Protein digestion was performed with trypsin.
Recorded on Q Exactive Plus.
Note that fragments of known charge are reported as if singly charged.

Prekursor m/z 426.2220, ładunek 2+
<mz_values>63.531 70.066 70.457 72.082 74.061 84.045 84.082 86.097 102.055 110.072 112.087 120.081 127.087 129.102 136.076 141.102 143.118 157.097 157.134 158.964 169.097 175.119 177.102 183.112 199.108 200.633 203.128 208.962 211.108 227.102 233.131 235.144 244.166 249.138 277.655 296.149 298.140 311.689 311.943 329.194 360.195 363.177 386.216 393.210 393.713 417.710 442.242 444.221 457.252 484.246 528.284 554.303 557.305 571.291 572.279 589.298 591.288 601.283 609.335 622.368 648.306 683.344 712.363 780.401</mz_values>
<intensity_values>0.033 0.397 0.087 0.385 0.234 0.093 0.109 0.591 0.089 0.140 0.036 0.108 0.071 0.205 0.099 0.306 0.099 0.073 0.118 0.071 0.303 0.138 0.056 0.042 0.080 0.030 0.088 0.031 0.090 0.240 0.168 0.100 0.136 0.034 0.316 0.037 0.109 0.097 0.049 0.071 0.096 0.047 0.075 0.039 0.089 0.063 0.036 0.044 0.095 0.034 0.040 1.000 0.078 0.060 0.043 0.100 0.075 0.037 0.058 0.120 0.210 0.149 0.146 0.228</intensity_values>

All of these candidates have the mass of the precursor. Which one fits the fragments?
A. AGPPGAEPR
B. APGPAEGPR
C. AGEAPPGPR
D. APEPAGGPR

Option D.

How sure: confident, 99%
Peaks accounted for:
  554.30 y6
  70.07 imm P
  277.66 y6 2+
  141.10 a2
  169.10 b2
  780.40 y8
  683.34 y7
  175.12 y1
  298.14 b3
  457.25 y5
  84.05 imm E-H2O
  102.06 imm E
  386.22 y4
  329.19 y3
  417.71 parent-NH3 2+
  112.09 imm R-NH3